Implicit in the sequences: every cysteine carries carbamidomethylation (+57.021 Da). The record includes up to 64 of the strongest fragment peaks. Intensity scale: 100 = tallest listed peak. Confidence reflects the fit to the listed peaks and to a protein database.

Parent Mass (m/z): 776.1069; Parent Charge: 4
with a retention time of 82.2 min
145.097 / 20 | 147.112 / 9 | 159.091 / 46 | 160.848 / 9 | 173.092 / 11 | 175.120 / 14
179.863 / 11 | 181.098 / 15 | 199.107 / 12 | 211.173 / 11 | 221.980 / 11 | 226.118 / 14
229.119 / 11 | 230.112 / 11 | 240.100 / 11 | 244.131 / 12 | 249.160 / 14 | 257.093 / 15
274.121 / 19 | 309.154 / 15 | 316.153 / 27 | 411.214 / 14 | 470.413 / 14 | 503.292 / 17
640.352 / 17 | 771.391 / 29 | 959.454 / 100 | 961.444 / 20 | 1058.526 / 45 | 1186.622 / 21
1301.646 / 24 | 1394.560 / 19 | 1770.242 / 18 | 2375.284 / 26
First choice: LCSDPTQMEFWEYLDKVGMMHTGIGR
Reliability: probable, 90%
Molecular formula: C135H205N35O41S4
Precursor mass error: +2.3 ppm
Matched intensity: 58%
Bonds covered: 9 of 25
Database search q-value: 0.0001
Protein match: Globin-sensor domain-containing protein (MMYC01_206306, A0A175VX62)
Protein positions: 110-135
Taxon: Madurella mycetomatis
Measured neutral mass: 3100.398 Da
Assigned peaks:
159.09,imm W
175.12,y1
181.10,internal-PT-H2O
199.11,internal-PT
229.12,internal-LD
230.11,internal-TQ
244.13,internal-DK
274.12,b2
503.29,y5
640.35,y6
771.39,y7
959.45,y9
1058.53,y10
1186.62,y11
1301.65,y12

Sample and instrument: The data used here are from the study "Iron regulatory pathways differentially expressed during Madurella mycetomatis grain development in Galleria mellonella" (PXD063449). The specimen is from Madurella mycetomatis. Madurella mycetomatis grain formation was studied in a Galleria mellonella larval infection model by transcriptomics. Digestion was done with trypsin. Data were collected with HCD fragmentation on Q Exactive.